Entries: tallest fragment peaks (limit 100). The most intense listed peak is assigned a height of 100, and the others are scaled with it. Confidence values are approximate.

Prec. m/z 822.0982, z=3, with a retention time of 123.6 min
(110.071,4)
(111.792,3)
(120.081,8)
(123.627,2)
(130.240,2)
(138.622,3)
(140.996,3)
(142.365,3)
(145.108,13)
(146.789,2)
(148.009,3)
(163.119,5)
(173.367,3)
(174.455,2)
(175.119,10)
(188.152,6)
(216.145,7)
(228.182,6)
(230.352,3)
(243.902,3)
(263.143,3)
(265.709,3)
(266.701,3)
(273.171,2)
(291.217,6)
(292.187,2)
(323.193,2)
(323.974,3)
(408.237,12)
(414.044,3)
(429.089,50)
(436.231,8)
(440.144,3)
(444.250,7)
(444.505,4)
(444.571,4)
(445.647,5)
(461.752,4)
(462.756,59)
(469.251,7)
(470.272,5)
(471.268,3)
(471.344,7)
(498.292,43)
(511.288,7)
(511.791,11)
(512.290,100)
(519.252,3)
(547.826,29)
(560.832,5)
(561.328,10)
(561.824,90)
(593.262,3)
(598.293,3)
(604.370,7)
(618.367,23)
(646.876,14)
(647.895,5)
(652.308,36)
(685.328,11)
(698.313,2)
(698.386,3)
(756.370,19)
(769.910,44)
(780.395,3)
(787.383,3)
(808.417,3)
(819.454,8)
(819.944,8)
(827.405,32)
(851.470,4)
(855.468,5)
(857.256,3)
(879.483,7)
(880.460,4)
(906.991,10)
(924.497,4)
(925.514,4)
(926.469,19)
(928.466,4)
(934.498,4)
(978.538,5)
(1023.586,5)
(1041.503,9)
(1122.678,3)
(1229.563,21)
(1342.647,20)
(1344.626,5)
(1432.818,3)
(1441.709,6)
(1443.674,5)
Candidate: [iTRAQ4plex]-AGYTDK[iTRAQ4plex]VVIGMDVAASEFFR
Confidence: 99%
Close rivals: none found
Molecular formula: C106[13C]6H174N26[15N]2O32S | Calculated monoisotopic mass: 2463.2712 Da | Error: +0.7 ppm | Matched intensity: 63% | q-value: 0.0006 | From protein: Alpha-enolase (ENO1, P06733) | Measured neutral mass: 2463.273 Da | Order not shown by the fragments: T4-D5
Explained peaks: 175.12: y1 | 469.25: y3 | 598.29: y4 | 685.33: y5 | 756.37: y6 | 827.41: y7 | 926.47: y8 | 1041.50: y9 | 1229.56: y11 | 1342.65: y12 | 1441.71: y13 | 906.99: y15^2+ | 216.15: b1 | 273.17: b2 | 436.23: b3 | 652.31: b5 | 924.50: b6 | 462.76: b6^2+ | 1023.59: b7 | 512.29: b7^2+ | 561.82: b8^2+ | 618.37: b9^2+ | 646.88: b10^2+ | 769.91: b12^2+ | 819.45: b13^2+ | 188.15: a1 | 408.24: a3 | 471.34: K[iTRAQ4plex]VV internal | 120.08: F immonium | 145.11: cleaved tag

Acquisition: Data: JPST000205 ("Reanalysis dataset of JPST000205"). Species of origin: Homo sapiens. Conditions of this sample: strain: HCT116; material: cells; health: colorectal cancer; itraq mix: metastatic clone (116, 117) vs non-metastatic parent clone (114, 115). Digestion protease: trypsin. MS instrument: LTQ Orbitrap Velos.